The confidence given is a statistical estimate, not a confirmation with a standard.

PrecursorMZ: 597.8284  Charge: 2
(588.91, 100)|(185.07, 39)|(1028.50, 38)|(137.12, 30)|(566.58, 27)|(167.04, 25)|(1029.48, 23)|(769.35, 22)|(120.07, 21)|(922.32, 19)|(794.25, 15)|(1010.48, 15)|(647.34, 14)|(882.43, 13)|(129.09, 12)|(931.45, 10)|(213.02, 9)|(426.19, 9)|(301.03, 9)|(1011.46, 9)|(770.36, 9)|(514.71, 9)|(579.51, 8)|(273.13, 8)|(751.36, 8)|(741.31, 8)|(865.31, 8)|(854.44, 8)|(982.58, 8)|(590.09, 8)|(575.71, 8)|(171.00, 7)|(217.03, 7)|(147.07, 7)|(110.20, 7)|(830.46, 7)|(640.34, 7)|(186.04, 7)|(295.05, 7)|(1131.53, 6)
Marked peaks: 185.07 (y(1) +R[+10.0083]), 426.19 (y(3) +LQ), 830.46 (y(6) +FQE), 931.45 (y(7) +T), 1028.50 (y(8) +P), 514.71 (y(8)++), 640.34 (b(5)), 769.35 (b(6) +E), 882.43 (b(7) +L), 1010.48 (b(8) +Q), 167.04 (y(1)-H2O), 295.05 (y(2)-H2O), 751.36 (b(6)-H2O), 865.31 (b(7)-NH3), 854.44 (a(7)), 982.58 (a(8)), 588.91 (prec-H2O++), 120.07 (immonium F), 770.36 (b(6) iso1), 1029.48 (y(8) iso1)
Top candidate: R[+10.0083]PTFQELQR[+10.0083]
Estimated confidence: confident
Modified residues: a heavy SILAC label on R1 and a heavy SILAC label on R9 | Chemical formula: C39[13C]12H83N9[15N]8O15 | Calculated monoisotopic mass: 1193.6420 Da | Precursor mass error: +0.2 ppm | Intensity explained: 63% | Cleavages seen: 7 of 8 | Protein match: tRNA endonuclease ANKZF1 (ANKZF1, Q9H8Y5) | Location: 330-338

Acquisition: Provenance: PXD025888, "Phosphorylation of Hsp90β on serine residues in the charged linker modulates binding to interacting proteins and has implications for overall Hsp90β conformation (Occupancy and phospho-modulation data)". Organism of origin: Homo sapiens. These spectra were measured on Orbitrap Fusion. Expect fragment mass errors of up to 0.5 m/z.